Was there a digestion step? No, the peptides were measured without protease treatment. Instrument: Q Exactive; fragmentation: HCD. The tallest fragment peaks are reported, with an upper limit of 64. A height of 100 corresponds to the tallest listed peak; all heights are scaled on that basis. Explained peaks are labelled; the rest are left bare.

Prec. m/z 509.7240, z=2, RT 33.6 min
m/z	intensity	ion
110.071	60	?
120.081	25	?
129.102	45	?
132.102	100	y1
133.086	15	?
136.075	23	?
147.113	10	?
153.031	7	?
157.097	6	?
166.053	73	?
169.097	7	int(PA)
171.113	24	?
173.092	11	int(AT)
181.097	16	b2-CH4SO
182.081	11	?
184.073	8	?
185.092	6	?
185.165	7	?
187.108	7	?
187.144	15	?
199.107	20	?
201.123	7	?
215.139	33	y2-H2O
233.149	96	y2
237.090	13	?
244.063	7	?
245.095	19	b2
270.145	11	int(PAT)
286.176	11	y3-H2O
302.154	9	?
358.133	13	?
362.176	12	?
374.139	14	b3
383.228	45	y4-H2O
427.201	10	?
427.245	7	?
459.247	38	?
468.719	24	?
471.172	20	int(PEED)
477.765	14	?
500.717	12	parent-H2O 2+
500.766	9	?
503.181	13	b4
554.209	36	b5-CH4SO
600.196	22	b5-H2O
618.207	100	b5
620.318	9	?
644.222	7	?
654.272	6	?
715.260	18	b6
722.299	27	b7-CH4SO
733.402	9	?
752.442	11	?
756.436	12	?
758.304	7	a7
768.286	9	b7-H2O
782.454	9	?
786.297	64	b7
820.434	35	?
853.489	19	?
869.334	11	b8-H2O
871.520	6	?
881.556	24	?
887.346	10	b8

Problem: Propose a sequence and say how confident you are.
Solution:
* M[Oxidation]PEEDPATL	98%

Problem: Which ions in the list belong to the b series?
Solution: b2, b3, b4, b5, b6, b7 and b8.